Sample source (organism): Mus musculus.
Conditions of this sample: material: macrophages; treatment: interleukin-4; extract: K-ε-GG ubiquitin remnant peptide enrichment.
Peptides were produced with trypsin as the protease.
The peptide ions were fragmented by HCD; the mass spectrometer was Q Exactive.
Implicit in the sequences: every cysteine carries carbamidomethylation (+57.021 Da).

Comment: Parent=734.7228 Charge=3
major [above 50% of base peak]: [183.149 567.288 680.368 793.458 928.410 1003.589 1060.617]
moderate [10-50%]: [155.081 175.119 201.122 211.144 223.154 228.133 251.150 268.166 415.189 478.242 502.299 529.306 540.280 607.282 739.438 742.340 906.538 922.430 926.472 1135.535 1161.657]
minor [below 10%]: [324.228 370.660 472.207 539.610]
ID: DGK(gg)NNVADITGPIILQTYR
Certainty: confident
Mods: a diglycine remnant of ubiquitin on K3 | Elemental formula: C95H156N28O32 | Intensity explained: 77% | Backbone bonds with an ion: 11 of 18 | Protein match: Neutrophil cytosol factor 1 (Ncf1, Q09014) | Species: Mus musculus | Precursor neutral mass: 2201.147 Da | Stretches of unproven order: D1-K3, N4-V6, A7-D8, Q16-Y18
Fragment ions: 155.081 is GP internal; 175.119 is y1; 183.149 is PI-CO internal; 211.144 is PI internal; 268.166 is GPI internal; 324.228 is PII internal; 415.189 is b3; 502.299 is y8++; 567.288 is y4; 680.368 is y5; 742.340 is b6; 793.458 is y6; 906.538 is y7; 928.410 is b8; 1003.589 is y8; 1060.617 is y9; 1161.657 is y10